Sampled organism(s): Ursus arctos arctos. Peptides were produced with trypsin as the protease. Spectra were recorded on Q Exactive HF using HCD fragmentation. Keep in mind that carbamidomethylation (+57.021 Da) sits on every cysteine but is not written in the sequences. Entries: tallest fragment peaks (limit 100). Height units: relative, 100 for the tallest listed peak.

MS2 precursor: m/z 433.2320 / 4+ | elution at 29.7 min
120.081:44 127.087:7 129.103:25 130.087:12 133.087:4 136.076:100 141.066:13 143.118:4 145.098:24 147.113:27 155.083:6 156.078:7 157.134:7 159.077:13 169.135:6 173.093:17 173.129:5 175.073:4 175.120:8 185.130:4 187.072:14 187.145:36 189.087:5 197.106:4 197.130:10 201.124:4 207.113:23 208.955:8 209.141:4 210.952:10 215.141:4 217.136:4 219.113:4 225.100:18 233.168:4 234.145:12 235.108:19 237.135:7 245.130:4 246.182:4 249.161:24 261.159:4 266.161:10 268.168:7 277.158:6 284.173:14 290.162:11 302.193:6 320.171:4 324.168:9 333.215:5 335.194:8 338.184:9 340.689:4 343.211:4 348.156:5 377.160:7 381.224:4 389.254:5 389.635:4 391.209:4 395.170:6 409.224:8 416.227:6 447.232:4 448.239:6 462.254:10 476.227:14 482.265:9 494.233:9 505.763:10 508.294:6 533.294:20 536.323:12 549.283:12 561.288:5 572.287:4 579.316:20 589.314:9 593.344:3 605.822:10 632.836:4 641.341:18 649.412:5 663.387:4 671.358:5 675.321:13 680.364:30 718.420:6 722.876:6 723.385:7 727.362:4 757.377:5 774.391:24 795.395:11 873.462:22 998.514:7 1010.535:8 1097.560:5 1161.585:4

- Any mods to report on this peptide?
  No, none to report.

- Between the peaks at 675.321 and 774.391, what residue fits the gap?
  The gap equals 99.070 and corresponds to valine (V), which has a residue mass of 99.068.

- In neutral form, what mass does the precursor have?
  Mass (neutral) 1728.899 Da, computed as (m/z − 1.00728) × 4.

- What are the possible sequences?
  ATLYALSHVVNNYHK
Confidence: 99%

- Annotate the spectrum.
  147.113 y1
284.173 y2
447.232 y3
561.288 y4
675.321 y5
774.391 y6
873.462 y7
1010.535 y8
505.763 y8++
1097.560 y9
549.283 y9++
605.822 y10++
641.341 y11++
722.876 y12++
173.093 b2
129.103 y1-H2O
130.087 y1-NH3
266.161 y2-H2O
757.377 y6-NH3
632.836 y11-NH3++
155.083 b2-H2O
268.168 b3-H2O
145.098 a2
320.171 int LSH-H2O
324.168 int SHV
338.184 int LSH
409.224 int ALSH
136.076 Imm-Y
Probably co-isolated: EQHVLLPFSTK/3 at m/z 433.58, with y3 335.194, b3 395.170, y4 482.265, y5 579.316